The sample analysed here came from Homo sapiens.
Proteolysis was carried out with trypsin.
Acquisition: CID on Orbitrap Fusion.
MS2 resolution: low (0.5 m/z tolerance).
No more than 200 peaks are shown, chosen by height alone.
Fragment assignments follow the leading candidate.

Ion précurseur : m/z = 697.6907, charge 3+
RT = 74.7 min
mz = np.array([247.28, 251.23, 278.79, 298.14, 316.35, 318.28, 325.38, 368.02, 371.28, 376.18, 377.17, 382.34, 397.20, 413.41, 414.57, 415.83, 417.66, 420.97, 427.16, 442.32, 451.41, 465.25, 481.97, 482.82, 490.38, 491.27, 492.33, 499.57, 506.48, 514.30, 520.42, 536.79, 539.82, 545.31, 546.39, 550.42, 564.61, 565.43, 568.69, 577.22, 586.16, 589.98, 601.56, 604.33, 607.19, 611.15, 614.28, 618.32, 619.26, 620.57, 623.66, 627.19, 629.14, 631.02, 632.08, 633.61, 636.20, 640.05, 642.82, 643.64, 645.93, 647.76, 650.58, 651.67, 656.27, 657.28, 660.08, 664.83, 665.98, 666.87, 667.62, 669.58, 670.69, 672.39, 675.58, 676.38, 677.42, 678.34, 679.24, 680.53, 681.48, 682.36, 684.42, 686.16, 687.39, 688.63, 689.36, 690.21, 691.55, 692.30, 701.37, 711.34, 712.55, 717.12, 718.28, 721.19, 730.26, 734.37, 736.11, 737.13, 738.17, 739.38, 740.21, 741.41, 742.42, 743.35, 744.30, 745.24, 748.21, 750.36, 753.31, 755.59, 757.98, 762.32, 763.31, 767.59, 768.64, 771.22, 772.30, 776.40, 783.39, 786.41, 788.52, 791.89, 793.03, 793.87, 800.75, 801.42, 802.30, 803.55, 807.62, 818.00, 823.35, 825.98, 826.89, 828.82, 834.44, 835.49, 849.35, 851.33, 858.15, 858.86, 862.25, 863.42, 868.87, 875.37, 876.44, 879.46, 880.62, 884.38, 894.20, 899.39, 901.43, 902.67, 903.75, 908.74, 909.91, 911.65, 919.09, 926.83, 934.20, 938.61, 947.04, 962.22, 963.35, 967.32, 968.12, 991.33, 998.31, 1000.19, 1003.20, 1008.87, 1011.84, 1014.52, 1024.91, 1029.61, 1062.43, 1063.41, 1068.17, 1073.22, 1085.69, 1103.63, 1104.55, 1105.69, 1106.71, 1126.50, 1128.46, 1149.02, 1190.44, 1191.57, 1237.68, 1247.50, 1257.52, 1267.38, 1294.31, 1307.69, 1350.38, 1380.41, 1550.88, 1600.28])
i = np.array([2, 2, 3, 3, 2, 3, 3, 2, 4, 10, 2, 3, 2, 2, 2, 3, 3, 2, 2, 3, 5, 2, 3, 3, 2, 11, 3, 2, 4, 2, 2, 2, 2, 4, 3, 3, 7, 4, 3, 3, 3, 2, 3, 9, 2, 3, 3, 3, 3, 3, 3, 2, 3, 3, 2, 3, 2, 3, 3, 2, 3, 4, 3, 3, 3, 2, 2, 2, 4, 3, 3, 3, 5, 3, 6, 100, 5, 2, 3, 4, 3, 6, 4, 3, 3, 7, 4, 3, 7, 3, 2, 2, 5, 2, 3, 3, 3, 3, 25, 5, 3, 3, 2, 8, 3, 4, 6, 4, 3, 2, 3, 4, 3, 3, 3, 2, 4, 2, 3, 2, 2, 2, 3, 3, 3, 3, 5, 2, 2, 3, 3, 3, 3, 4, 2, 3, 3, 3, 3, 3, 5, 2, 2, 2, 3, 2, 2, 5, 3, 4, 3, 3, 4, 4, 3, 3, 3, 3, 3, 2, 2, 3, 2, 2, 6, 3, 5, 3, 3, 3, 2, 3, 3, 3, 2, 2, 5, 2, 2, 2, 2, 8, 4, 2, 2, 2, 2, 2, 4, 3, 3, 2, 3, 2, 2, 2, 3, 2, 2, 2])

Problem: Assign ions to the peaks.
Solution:
mz,ion
376.18,y1+ +K[TMT6plex]
491.27,y2+ +D
604.33,y3+ +L
741.41,y4+ +H
901.43,y5+ +C[Carbamidomethyl]
763.31,b5+
834.44,b6+ +A
1062.43,b8+ +EV
736.11,b11-NH3++
377.17,y1+ M+1
492.33,y2+ M+1
742.42,y4+ M+1
1063.41,b8+ M+1

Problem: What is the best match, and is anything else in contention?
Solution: [TMT6plex]-GEM[Oxidation]SLAEVQC[Carbamidomethyl]HLDK[TMT6plex] [99%]

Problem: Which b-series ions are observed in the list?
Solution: b5, b6 and b8.

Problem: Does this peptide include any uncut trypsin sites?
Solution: No.

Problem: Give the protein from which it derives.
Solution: Inositol 1,4,5-trisphosphate-gated calcium channel ITPR1 (ITPR1, Q14643), residues 1796 to 1809.

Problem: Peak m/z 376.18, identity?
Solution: The peak at m/z 376.18 belongs to y1+, i.e. the last residue (K), charge 1+.